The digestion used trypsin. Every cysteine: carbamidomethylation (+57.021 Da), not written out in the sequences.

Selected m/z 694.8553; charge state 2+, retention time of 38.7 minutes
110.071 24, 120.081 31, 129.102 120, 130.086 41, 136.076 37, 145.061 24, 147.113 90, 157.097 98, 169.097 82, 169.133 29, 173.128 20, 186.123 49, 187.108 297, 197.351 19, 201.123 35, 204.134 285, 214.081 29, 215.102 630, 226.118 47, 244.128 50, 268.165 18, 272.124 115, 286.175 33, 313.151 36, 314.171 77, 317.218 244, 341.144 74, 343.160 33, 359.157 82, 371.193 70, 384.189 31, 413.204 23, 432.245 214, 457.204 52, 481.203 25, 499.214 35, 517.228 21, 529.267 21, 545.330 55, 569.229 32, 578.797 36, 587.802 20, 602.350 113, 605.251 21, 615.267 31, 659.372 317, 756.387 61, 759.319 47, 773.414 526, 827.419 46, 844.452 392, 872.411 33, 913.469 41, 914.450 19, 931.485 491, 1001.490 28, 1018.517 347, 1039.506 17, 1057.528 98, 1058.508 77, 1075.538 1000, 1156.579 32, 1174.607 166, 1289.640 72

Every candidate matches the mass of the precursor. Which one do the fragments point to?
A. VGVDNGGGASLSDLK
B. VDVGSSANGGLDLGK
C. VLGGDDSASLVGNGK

B
Ion matches (b and y): 5 for A, 18 for B and 3 for C.

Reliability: very high, 99%
Marked peaks: 1075.538 = y12; 215.102 = b2; 773.414 = y8; 931.485 = y10; 844.452 = y9; 1018.517 = y11; 659.372 = y7; 187.108 = a2; 204.134 = y2; 317.218 = y3; 432.245 = y4; 1174.607 = y13; 129.102 = y1-H2O; 272.124 = internal DVG; 602.350 = y6; 1057.528 = y12-H2O; 157.097 = internal VG; 147.113 = y1; 359.157 = internal DVGS; 314.171 = b3; 1058.508 = y12-NH3; 1289.640 = y14; 371.193 = b4; 756.387 = y8-NH3; 545.330 = y5; 244.128 = internal VGS; 186.123 = y2-H2O; 226.118 = internal VGS-H2O; 827.419 = y9-NH3; 913.469 = y10-H2O; 130.086 = y1-NH3; 578.797 = y13-H2O^2; 343.160 = internal GGLD; 286.175 = a3; 1001.490 = y11-NH3; 145.061 = internal GS; 529.267 = y12-H2O^2; 587.802 = y13^2; 914.450 = y10-NH3